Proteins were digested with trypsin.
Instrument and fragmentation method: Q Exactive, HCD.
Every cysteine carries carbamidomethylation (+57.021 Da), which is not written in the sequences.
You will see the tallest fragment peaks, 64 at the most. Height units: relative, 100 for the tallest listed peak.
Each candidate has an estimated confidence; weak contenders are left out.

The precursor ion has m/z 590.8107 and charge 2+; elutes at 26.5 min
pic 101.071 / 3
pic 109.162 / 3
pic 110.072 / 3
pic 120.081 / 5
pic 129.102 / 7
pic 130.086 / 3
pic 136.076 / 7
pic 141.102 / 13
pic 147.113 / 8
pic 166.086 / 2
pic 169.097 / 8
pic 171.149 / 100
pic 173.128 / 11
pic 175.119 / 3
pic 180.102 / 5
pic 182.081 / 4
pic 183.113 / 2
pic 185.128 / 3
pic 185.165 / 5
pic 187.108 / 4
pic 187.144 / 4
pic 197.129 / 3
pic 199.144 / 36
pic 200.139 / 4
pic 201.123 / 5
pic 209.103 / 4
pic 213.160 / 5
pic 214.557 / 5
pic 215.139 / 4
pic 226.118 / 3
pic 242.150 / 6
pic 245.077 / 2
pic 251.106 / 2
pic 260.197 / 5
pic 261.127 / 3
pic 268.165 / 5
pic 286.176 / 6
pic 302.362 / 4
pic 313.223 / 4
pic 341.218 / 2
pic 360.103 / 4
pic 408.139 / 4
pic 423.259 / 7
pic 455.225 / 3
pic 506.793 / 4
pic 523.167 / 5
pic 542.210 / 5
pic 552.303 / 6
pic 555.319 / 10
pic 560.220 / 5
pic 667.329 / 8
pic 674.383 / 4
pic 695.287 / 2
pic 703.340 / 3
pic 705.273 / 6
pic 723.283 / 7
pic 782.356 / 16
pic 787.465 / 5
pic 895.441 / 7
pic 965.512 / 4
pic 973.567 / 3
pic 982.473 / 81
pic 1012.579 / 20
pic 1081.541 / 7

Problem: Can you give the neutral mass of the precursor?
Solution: Neutral mass = 2 × (m/z − 1.00728) = 1179.607 Da.

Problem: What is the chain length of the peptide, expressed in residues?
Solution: It has 10 residues.

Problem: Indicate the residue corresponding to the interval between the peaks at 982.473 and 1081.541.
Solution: The observed gap, 99.068, agrees with the residue mass of valine (V), 99.068.

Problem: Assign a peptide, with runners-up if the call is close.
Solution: VVSLDDQ[+0.9840]YIK
Match probability: 99%

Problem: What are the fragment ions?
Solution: [(129.10, "y1-H2O"), (130.09, "y1-NH3"), (136.08, "immonium Y"), (147.11, "y1"), (169.10, "int(VS-H2O)"), (171.15, "a2"), (173.13, "int(SL-CO)"), (183.11, "int(SL-H2O)"), (187.11, "int(VS)"), (199.14, "b2"), (201.12, "int(SL)"), (245.08, "int(DQ[+0.9840])"), (260.20, "y2"), (268.17, "b3-H2O"), (286.18, "b3"), (360.10, "int(DDQ[+0.9840])"), (408.14, "int(DQ[+0.9840]Y)"), (423.26, "y3"), (523.17, "int(DDQ[+0.9840]Y)"), (552.30, "y4"), (667.33, "y5"), (782.36, "y6"), (895.44, "y7"), (982.47, "y8"), (1081.54, "y9")]